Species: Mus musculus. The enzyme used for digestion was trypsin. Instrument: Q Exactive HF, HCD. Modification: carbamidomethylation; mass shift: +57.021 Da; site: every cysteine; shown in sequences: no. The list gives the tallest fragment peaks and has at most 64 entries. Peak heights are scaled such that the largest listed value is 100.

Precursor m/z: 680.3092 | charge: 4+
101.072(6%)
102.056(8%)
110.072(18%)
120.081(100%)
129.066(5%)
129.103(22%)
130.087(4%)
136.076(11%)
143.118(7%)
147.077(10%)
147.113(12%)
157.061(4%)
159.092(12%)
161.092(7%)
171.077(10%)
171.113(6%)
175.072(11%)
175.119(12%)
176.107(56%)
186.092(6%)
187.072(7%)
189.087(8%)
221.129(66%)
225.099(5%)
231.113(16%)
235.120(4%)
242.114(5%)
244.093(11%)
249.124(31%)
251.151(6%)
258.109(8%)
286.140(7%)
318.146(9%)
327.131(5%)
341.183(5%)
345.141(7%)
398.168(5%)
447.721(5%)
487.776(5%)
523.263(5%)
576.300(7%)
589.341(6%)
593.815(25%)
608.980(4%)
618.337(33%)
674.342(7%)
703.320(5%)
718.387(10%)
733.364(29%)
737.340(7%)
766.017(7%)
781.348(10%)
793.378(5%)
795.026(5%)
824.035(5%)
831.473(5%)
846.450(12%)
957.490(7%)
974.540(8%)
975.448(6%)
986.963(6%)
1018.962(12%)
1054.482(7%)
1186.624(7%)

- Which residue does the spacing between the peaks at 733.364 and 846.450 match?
  The peaks are 113.086 apart, matching leucine or isoleucine (L/I) with residue mass 113.084.

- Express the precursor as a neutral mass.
  The calculation (m/z − 1.00728) × 4 returns 2717.208 Da.

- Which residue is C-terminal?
  The residue is arginine (R).

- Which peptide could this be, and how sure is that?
  FTSSSTASSYNHM[Oxidation]DPDKLN[Deamidated]GLWSR
Certainty: 99%

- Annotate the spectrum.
  120.081 immonium F, 221.129 a2+, 618.337 y5+, 249.124 b2+, 733.364 y6+, 593.815 y10++, 110.072 immonium H, 231.113 b2-H2O+, 175.119 y1+, 1018.962 y17++, 159.092 immonium W, 846.450 y7+, 136.076 immonium Y, 175.072 int(SS), 147.077 int(SS-CO), 171.077 int(TS-H2O), 318.146 b3-H2O+, 189.087 int(TS), 974.540 y8+, 143.118 int(GL-CO), 1054.482 y18++, 161.092 int(TS-CO), 286.140 int(LN[Deamidated]G), 766.017 y20+++, 1186.624 y10+, 171.113 int(GL), 986.963 y17-CH4SO++, 975.448 y16++, 703.320 y18+++, 824.035 y22+++, 487.776 y8++, 793.378 y13++, 341.183 int(PDK), 795.026 y21+++, 157.061 int(SS-H2O)

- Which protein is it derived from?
  Torsin-1A-interacting protein 1 (Tor1aip1, Q921T2), residues 552 to 575.

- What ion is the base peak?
  Assignment for m/z 120.081: immonium F, i.e. the immonium ion of phenylalanine.